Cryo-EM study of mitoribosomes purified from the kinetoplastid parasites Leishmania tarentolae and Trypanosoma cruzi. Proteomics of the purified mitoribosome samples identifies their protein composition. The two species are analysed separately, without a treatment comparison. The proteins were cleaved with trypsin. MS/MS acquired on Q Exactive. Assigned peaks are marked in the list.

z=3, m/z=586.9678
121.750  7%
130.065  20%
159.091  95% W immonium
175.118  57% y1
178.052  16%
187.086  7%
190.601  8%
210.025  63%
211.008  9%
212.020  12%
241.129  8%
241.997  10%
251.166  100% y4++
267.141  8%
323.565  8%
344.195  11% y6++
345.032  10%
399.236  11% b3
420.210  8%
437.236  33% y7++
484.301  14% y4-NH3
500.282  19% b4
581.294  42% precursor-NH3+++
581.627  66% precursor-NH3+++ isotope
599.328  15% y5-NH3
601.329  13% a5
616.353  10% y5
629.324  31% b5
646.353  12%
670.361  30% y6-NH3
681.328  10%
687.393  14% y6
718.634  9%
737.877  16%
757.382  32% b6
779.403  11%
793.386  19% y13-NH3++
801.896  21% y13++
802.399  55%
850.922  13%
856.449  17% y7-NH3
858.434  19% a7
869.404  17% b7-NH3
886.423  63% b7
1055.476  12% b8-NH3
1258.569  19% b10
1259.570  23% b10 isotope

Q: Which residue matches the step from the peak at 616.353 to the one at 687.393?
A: The difference is 71.040, which corresponds to alanine (A), residue mass 71.037.

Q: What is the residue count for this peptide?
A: 14 residues.

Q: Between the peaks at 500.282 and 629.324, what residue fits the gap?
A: A residue mass of 129.043, that of glutamate (E), matches the observed gap of 129.042.

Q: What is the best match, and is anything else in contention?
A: REITEQEWADAVRR, probability 99%